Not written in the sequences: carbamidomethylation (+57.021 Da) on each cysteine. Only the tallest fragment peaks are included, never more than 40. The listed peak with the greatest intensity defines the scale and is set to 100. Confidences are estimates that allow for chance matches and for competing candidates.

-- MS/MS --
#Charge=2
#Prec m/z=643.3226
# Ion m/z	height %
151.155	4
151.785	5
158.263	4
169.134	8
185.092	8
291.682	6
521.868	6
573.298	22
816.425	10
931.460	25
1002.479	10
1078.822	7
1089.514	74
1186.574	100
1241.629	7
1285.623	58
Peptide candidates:
1) VPSADGSVATPER - secure, 99%
Modifications: none
Elemental formula: C53H88N16O21
Theoretical neutral mass: 1284.6310 Da
Intensity explained: 72%
Bond coverage: 6 of 12
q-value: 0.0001
Measured neutral mass: 1284.631 Da
Peaks accounted for: 169.134 [a2], 185.092 [PS internal], 573.298 [y5], 816.425 [y8], 931.460 [y9], 1002.479 [y10], 1089.514 [y11], 1186.574 [y12]

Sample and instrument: The study's record names Spodoptera frugiperda and Trichoplusia ni. The sample: strain: High Five; material: cells; extract: tryptic peptides, high pH reversed-phase prefractionated; method: MaxQuant Andromeda peak list, HCD FTMS. enzyme=trypsin. Multiply charged fragments may be listed at their singly charged m/z, since the data were charge-deconvoluted.